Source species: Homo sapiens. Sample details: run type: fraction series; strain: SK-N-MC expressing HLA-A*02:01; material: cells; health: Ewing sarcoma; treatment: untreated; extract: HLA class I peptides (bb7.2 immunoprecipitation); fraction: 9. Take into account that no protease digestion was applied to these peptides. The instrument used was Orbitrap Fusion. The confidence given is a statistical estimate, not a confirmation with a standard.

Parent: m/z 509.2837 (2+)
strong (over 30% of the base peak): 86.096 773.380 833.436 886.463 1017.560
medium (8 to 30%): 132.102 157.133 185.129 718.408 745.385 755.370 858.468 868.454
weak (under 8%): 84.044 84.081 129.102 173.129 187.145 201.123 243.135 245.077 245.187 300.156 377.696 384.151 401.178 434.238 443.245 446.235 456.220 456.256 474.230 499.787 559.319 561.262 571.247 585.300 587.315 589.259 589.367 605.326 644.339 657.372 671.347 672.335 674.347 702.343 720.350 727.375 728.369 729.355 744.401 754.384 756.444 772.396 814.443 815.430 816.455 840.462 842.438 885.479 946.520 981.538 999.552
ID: ALDERSTLL (confidence 0.60); ALDERSTIL (confidence 0.40)
Precursor neutral mass: 1016.553 Da
Matched peaks (top candidate): 1017.560 is parent, 833.436 is y7, 886.463 is b8, 86.096 is imm(L/I), 773.380 is b7, 157.133 is a2, 858.468 is a8, 132.102 is y1, 755.370 is b7-H2O, 868.454 is b8-H2O, 718.408 is y6, 745.385 is a7, 185.129 is b2, 245.187 is y2, 946.520 is y8, 672.335 is b6, 585.300 is b5, 589.367 is y5, 815.430 is y7-H2O, 245.077 is internal DE, 300.156 is b3, 644.339 is a6, 474.230 is internal ERST, 401.178 is internal DER, 84.044 is imm(E-H2O)